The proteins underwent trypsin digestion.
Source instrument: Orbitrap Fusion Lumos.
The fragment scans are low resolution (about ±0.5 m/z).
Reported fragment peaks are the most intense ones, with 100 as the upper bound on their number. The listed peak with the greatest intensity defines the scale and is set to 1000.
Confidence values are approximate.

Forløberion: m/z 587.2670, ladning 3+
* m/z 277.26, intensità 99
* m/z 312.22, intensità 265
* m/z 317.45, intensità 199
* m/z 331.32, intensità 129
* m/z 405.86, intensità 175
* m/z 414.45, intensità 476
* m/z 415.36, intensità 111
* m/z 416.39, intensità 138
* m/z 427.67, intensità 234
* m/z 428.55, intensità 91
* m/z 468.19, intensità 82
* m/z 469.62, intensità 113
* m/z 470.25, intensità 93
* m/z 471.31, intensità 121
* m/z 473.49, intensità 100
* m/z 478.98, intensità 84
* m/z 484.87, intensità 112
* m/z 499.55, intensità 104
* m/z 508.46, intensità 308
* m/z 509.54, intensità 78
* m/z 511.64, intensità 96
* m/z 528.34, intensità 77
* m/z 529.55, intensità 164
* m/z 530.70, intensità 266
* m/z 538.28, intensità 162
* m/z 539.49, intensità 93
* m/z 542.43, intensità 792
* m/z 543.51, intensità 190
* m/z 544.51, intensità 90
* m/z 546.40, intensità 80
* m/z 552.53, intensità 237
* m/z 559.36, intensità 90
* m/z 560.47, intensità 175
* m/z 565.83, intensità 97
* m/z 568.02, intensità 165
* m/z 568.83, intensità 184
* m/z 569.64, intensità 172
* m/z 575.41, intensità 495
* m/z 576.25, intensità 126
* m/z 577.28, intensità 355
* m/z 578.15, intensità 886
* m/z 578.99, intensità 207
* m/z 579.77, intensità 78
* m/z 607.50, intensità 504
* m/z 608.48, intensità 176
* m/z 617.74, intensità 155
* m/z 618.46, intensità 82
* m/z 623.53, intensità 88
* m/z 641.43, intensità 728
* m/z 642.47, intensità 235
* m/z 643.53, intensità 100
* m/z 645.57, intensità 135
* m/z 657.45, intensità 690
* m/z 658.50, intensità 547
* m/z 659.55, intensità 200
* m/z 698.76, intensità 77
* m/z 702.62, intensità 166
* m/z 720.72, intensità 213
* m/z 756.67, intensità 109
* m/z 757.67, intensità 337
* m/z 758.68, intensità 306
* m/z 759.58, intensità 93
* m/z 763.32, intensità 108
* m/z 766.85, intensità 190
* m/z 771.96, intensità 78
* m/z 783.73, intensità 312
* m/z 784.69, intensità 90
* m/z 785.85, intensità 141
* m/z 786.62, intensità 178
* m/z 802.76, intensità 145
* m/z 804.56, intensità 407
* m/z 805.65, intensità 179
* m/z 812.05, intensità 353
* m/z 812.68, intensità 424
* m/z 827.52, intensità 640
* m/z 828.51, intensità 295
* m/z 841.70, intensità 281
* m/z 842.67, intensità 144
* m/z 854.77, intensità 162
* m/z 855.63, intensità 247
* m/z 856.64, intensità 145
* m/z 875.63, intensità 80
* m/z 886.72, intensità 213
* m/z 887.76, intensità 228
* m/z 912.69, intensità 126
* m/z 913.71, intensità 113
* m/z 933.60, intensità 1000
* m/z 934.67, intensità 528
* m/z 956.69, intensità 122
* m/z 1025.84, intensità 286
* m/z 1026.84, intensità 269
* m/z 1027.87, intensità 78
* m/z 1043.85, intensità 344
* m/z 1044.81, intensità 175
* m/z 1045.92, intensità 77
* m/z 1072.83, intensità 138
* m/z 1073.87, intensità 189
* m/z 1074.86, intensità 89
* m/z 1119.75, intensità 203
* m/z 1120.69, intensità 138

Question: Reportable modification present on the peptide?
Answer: The answer is no.

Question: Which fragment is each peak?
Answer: 542.43 (y4) | 641.43 (y5) | 827.52 (y6) | 414.45 (y6²⁺) | 478.98 (y7²⁺) | 552.53 (y8²⁺) | 645.57 (y10²⁺) | 783.73 (y12²⁺) | 812.05 (y13²⁺) | 471.31 (b4) | 528.34 (b5) | 657.45 (b6) | 804.56 (b7) | 933.60 (b8) | 560.47 (b9²⁺) | 543.51 (y4+i) | 642.47 (y5+i) | 805.65 (b7+i) | 828.51 (y6+i) | 934.67 (b8+i)

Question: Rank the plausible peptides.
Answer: HGYIGEFEWVDDHR, probability 99%

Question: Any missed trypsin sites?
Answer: No site was missed.